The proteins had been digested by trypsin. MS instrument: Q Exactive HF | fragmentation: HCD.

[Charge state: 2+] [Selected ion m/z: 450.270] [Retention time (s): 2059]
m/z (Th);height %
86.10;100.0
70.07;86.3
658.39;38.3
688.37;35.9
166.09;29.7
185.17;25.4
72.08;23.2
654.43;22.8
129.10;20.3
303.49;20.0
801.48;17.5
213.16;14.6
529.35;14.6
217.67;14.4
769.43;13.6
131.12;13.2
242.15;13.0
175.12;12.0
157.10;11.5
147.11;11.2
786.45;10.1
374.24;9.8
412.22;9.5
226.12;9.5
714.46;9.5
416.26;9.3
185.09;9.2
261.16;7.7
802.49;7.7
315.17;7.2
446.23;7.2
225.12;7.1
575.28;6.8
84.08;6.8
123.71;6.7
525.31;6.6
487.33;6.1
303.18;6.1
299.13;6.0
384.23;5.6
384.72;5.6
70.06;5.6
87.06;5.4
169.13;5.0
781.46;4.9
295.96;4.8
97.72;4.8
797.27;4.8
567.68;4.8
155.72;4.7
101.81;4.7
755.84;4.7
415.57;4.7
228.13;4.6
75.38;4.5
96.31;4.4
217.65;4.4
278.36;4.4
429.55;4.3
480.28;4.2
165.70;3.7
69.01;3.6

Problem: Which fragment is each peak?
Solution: 175.12 [y1 +R], 303.18 [y2 +Q], 416.26 [y3 +L], 529.35 [y4 +L], 658.39 [y5 +E], 786.45 [y6 +Q], 242.15 [b2 +IQ], 769.43 [y6-NH3], 384.72 [y6-H2O++], 225.12 [b2-NH3], 86.10 [immonium L/I]

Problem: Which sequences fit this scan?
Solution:
#1 IQELLQR, 0.99

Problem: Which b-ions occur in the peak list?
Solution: b2.